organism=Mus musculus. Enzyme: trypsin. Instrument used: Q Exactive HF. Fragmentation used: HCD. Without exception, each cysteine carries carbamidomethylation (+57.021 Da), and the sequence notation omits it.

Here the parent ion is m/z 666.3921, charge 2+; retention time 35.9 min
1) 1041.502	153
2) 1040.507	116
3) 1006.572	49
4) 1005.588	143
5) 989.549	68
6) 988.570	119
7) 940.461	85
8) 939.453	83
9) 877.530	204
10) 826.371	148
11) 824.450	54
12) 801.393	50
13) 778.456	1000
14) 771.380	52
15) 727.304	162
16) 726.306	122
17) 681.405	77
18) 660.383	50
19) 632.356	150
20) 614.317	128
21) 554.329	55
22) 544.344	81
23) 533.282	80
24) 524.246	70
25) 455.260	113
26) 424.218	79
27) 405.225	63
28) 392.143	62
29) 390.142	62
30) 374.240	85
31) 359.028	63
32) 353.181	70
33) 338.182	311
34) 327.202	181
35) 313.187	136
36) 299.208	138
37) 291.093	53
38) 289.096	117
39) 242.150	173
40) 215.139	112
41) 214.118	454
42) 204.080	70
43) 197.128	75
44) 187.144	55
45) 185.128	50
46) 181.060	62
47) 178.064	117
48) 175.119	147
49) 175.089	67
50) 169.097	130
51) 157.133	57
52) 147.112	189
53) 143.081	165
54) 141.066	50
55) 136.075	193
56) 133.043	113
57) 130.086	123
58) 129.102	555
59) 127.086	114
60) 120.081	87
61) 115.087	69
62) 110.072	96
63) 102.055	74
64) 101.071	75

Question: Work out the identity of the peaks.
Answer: 147.112: y1, 374.240: y4, 544.344: y6, 681.405: y7, 778.456: y8, 877.530: y9, 1005.588: y10, 143.081: b2, 214.118: b3, 327.202: b4, 455.260: b5, 554.329: b6, 129.102: y1-H2O, 130.086: y1-NH3, 299.208: y3-H2O, 115.087: a2, 313.187: int. ALQ, 405.225: int. VPHA, 533.282: int. PHAVGA, 101.071: Q immonium, 110.072: H immonium

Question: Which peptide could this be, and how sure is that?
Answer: AAALQVPHAVGAVK
Reliability: 99%
Other possibilities: nothing close

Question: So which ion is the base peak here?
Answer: m/z 778.456 corresponds to y8, i.e. the last 8 residues (PHAVGAVK), charge 1+.

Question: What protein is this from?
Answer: Microtubule-associated protein (Map4, A0A0G2JFH2), residues 333 to 346.

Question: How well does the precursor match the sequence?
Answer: From the calculated m/z, 666.3933, an error of -1.9 ppm follows.